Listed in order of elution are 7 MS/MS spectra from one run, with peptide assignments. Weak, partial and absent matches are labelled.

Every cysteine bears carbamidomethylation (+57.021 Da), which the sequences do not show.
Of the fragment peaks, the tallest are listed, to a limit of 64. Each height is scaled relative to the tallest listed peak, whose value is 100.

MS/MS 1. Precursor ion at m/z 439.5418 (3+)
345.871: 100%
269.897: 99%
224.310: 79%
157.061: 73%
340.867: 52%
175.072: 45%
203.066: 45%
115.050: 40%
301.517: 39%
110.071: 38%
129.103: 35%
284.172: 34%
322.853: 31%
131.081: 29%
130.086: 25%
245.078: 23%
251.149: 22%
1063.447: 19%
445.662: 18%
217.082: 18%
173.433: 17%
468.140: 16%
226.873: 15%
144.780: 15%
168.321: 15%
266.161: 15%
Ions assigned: none made
Assignment: unidentified

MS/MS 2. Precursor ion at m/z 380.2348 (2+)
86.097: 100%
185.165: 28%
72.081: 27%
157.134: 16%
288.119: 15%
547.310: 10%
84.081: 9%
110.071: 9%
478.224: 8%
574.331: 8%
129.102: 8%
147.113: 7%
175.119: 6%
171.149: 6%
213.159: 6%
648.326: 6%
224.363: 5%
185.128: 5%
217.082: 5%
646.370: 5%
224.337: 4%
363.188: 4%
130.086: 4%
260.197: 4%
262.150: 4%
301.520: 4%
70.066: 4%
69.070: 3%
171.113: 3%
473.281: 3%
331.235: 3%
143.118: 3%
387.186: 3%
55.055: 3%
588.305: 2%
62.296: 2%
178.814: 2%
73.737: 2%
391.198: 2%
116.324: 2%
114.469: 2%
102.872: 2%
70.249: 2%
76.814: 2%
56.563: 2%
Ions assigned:
147.11,y1 +K
260.20,y2 +I
331.24,y3 +A
547.31,y5 +SE
646.37,y6 +V
213.16,b2 +IV
129.10,y1-H2O
130.09,y1-NH3
185.17,a2
157.13,int(AI-CO)
185.13,int(AI)
217.08,int(SE)
288.12,int(SEA)
387.19,int(VSEA)
72.08,imm(V)
84.08,imm(K-NH3)
86.10,imm(L/I)
Assignment: IVSEAIK
ID confidence: likely

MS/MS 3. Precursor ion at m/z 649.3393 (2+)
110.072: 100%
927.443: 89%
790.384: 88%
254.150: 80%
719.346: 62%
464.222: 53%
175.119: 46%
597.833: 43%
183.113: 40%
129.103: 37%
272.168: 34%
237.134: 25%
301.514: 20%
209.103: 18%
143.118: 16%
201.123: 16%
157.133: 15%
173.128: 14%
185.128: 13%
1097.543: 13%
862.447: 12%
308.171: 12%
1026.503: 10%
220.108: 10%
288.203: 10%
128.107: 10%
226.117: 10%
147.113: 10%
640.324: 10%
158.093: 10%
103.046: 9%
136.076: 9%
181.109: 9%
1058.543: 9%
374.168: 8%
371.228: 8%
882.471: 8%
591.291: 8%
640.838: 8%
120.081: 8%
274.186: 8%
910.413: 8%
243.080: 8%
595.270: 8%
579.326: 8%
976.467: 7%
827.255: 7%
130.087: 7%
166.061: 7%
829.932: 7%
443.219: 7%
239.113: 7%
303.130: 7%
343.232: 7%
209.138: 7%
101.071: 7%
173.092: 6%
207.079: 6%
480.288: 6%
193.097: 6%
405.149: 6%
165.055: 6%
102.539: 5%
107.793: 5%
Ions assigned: none made
Assignment: unassigned

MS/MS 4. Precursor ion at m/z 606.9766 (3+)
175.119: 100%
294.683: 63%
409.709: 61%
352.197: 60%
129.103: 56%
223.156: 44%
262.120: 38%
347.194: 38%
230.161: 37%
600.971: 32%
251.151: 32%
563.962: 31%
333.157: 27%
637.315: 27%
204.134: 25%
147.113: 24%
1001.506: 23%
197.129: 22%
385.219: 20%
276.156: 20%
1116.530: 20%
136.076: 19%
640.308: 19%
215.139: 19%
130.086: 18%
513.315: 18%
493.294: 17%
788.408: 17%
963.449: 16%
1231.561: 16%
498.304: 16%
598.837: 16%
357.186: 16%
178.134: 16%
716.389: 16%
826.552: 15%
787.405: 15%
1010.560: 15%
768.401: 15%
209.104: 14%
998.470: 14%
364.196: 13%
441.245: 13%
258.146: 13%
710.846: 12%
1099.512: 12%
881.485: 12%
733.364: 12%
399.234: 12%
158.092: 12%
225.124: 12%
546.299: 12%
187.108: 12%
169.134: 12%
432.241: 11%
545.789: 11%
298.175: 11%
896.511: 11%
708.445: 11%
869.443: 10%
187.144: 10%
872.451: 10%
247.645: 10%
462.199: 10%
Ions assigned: none made
Assignment: no reliable match

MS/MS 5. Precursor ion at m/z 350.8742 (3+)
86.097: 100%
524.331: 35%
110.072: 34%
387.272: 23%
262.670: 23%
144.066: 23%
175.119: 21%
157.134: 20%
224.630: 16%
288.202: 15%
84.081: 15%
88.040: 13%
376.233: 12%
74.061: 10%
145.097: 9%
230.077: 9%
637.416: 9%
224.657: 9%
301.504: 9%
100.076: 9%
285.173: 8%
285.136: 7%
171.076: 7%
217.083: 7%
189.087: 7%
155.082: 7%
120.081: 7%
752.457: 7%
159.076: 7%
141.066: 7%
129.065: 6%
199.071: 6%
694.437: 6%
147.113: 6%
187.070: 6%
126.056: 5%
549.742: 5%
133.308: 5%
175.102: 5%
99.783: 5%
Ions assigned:
175.12,y1 +R
288.20,y2 +L
387.27,y3 +V
86.10,imm(L/I)
Assignment: QAGAAPAPVLR
ID confidence: long shot

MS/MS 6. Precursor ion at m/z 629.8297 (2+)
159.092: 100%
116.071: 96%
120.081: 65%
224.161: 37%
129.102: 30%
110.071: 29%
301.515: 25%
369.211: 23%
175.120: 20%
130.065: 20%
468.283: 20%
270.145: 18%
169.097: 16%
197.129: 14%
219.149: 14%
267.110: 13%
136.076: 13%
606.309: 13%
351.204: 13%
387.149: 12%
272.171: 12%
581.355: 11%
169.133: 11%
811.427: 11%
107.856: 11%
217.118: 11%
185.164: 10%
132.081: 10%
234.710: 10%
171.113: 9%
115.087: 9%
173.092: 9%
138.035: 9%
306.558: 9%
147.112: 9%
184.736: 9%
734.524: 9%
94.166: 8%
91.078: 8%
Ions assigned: none made
Assignment: no peptide assigned

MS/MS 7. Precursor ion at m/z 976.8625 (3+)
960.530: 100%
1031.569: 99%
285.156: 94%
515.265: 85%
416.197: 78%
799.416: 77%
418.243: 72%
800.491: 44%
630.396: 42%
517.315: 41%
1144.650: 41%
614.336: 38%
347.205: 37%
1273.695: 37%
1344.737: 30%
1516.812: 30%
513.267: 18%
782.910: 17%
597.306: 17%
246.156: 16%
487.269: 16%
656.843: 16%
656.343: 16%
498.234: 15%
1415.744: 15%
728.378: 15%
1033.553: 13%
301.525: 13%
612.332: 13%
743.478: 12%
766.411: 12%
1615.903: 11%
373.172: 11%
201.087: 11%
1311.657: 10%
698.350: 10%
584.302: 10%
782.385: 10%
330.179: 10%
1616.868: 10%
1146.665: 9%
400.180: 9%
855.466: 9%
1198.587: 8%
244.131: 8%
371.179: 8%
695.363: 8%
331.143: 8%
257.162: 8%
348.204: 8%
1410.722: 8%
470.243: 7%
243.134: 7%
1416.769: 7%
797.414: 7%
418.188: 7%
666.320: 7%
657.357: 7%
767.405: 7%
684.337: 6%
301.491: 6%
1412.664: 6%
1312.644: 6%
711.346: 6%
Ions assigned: none made
Assignment: unassigned

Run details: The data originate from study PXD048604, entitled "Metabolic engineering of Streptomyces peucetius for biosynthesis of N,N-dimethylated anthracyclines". The sample analysed here came from Streptomyces peucetius subsp. caesius. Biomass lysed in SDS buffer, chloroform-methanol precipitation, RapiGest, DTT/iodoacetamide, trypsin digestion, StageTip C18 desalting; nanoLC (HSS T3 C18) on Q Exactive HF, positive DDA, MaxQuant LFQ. The digestion used trypsin. Run on Q Exactive HF, fragmented with HCD.